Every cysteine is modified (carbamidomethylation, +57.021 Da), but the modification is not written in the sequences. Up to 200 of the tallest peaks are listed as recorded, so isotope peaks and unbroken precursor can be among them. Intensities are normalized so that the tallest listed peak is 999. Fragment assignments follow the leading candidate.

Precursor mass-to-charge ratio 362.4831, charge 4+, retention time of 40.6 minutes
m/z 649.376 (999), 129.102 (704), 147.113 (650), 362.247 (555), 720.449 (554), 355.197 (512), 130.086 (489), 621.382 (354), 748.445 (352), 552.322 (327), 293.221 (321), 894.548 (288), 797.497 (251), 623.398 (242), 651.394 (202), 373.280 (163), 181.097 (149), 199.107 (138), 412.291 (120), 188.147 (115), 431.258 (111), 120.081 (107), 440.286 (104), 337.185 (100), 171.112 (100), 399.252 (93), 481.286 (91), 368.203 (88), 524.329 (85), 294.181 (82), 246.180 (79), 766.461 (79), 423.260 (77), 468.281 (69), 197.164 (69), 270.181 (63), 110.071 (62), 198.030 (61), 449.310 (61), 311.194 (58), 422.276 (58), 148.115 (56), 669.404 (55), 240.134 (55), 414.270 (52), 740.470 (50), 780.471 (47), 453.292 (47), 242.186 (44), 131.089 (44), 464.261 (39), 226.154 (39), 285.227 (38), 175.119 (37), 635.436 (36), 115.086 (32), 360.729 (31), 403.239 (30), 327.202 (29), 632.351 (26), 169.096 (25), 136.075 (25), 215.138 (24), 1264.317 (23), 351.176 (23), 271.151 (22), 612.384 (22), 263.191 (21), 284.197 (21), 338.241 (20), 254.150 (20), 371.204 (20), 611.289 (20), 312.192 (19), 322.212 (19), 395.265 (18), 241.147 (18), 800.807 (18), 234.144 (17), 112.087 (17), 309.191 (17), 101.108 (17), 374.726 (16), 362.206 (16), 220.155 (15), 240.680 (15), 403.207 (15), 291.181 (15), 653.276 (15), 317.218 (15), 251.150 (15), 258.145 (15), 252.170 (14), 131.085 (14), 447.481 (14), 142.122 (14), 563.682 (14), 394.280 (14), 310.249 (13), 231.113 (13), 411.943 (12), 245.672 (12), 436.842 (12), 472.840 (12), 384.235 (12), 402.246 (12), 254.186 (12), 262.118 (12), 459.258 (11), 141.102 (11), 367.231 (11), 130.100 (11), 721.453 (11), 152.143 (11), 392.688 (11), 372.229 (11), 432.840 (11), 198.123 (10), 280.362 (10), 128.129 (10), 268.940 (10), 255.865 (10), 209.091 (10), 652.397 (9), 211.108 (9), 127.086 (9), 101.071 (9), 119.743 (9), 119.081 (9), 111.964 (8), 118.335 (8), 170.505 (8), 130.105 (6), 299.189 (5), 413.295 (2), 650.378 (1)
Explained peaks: 101.11 is immonium K; 112.09 is immonium R-NH3; 129.10 is y1-H2O; 130.09 is y1-NH3; 130.11 is y1-H2O iso1; 147.11 is y1; 148.12 is y1 iso1; 242.19 is b2; 246.18 is y2; 271.15 is internal GGR; 294.18 is internal PTI-H2O; 309.19 is internal KPT-H2O; 312.19 is internal PTI; 317.22 is y3; 322.21 is b3-NH3; 327.20 is internal KPT; 368.20 is internal PGGR; 384.24 is internal GGRL; 399.25 is y8^2+; 412.29 is a4; 413.30 is a4 iso1; 414.27 is y4; 422.28 is b4-H2O; 423.26 is b4-NH3; 440.29 is b4; 481.29 is internal PGGRL; 740.47 is y7; 780.47 is y8-NH3; 797.50 is y8; 894.55 is y9
Call: IKPTIPGGRLPAVK
ID confidence: high, 99%
Precursor error: -3.4 ppm
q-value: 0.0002
Observed mass: 1445.903 Da

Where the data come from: Taxon: Schistosoma mansoni. The protein sample was treated with trypsin for digestion. Spectra from Q Exactive HF.